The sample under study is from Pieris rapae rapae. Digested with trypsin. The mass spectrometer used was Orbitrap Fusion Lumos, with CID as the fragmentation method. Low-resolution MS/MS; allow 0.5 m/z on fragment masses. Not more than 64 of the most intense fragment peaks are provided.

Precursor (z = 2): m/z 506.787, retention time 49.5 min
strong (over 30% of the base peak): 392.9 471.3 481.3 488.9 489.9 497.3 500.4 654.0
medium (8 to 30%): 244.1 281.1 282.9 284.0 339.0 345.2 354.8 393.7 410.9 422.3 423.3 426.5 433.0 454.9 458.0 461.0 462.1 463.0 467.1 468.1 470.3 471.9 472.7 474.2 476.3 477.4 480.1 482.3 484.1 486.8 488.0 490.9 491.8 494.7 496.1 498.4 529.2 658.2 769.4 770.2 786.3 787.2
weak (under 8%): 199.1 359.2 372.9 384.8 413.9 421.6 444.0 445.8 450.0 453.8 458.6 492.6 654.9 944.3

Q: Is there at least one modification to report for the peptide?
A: None.

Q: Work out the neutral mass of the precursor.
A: The calculation (m/z − 1.00728) × 2 returns 1011.559 Da.

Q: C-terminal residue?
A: Lysine, written K.

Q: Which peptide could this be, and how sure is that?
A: {"LLQEGLDPK": "99%"}

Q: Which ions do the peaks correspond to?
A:
199.1	a2
244.1	y2
359.2	y3
450.0	y8^2
467.1	b4-17
484.1	b4
497.3	p-18^2
529.2	y5
658.2	y6
769.4	b7
770.2	b7 iso1
786.3	y7

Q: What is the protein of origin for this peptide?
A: Trifunctional enzyme subunit alpha, mitochondrial (PIBRA_LOCUS2880, A0A9P0T3H0, Pieris brassicae), residues 559 to 567.

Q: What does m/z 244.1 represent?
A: m/z 244.1 is y2: the last 2 residues (PK), charge 1+.

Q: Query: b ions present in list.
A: b4 and b7.